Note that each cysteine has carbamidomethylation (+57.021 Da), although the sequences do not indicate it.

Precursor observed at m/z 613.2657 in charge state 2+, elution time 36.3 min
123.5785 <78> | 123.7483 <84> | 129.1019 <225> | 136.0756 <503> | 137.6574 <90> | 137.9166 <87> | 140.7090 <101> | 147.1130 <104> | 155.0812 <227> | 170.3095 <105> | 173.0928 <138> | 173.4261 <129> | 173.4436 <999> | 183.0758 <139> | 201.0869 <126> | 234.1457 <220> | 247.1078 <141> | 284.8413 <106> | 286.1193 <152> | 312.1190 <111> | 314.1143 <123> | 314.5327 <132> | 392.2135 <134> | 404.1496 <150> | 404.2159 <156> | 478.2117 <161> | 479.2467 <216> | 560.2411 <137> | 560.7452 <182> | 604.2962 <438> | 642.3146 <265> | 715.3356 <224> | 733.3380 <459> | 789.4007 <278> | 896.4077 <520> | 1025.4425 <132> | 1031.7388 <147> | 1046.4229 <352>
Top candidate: EAEYEAEQEK (confidence 99%)
Theoretical neutral mass: 1224.5146 Da | Mass error: +1.8 ppm | Explained intensity: 41% | Bonds covered: 6 of 9 | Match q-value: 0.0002 | Taxon: Mus musculus | Residues the ladder does not order: E1-A2, A6-E7, Q8-E9
Explained peaks: 129.1019 [y1-H2O] | 136.0756 [imm(Y)] | 147.1130 [y1] | 173.0928 [a2] | 183.0758 [b2-H2O] | 201.0869 [b2] | 312.1190 [b3-H2O] | 404.2159 [y3] | 604.2962 [y5] | 715.3356 [y6-H2O] | 733.3380 [y6] | 896.4077 [y7] | 1025.4425 [y8]

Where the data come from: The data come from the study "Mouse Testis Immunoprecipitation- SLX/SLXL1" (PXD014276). The sample is from Mus musculus. The sample: material: testis lysate; treatment: SLX/SLXL1 antibody immunoprecipitation. Digestion enzyme: trypsin. Which fragmentation method? HCD.